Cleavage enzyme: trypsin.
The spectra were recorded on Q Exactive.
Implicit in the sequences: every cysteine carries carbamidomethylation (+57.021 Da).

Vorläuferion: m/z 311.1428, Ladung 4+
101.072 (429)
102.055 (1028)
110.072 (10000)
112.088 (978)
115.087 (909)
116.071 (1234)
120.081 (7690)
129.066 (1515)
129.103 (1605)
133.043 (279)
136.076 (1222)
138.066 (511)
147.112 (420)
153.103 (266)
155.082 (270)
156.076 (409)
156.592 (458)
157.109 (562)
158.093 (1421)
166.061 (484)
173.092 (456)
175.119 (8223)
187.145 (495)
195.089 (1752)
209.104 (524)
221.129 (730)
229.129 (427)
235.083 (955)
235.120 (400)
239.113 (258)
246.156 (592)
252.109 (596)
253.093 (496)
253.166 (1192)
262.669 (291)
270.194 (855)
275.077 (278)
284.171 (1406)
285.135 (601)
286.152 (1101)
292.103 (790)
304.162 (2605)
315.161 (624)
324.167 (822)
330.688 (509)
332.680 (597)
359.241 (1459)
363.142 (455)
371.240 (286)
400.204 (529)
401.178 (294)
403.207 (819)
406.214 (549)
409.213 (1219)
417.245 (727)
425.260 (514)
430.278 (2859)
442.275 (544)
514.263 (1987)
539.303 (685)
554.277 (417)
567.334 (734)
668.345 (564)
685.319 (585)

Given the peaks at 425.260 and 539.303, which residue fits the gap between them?
With a residue mass of 114.043, asparagine (N) matches the gap of 114.043.

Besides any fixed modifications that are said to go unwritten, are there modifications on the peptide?
Nope.

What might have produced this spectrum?
ECFHENLHR - very high

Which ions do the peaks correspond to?
y1 = 175.119; y2²⁺ = 156.592; y3 = 425.260; y4 = 539.303; y5 = 668.345; y6²⁺ = 403.207; y1-H2O = 157.109; y1-NH3 = 158.093; a1 = 102.055; internal FH = 285.135; imm(H) = 110.072; imm(R-NH3) = 112.088; imm(F) = 120.081; imm(C(cam)) = 133.043

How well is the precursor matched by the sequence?
With a calculated m/z of 311.1425, the error comes to +1.1 ppm.

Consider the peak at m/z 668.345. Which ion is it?
The signal at m/z 668.345 is annotated y5: the last 5 residues (ENLHR), charge 1+.

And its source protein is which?
Endosomal P24B protein (NCU08339, Q7SGS3), residues 32 to 40.

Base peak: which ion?
The peak at m/z 110.072 belongs to imm(H), i.e. the immonium ion of histidine.